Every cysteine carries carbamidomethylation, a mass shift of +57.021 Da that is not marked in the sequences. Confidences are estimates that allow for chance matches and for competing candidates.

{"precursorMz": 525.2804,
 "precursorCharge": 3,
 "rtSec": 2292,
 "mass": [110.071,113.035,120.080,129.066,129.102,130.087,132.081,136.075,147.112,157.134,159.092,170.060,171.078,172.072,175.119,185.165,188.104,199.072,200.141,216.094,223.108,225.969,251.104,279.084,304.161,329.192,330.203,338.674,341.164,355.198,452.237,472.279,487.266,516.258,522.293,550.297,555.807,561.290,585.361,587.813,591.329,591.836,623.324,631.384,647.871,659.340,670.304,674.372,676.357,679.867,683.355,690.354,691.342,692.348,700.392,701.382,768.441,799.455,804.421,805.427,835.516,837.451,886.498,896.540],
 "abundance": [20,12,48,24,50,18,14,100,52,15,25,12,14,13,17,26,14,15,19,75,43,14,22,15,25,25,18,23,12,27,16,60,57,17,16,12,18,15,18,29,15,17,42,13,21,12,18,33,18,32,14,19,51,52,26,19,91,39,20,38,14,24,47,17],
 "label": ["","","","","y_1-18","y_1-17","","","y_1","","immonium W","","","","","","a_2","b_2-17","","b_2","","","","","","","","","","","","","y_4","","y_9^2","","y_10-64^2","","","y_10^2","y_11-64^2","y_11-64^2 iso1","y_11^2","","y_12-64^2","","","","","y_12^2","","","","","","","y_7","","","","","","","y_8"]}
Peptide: TNLAMM[Oxidation]KPALPGWK, 0.70; or TNLAM[Oxidation]MKPALPGWK, 0.30
Localization is not certain.
Precursor neutral mass: 1572.819 Da
Likely co-fragmented peptide: YSVDIPLDK, 2+, precursor 525.28. Ions: b_2 251.104, y_4 472.279, y_5 585.361, y_6 700.392, y_7 799.455

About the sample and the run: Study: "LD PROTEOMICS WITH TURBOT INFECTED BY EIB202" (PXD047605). The origin of the sample is Scophthalmus maximus. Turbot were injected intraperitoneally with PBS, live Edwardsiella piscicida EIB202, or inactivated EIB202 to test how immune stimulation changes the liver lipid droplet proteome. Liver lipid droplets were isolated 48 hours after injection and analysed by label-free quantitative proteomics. Conditions of this sample: material: liver lipid droplets; time: 48 hours post-injection; treatment: PBS injection (control). The sample was digested using trypsin. Recorded with HCD fragmentation (instrument: Q Exactive HF).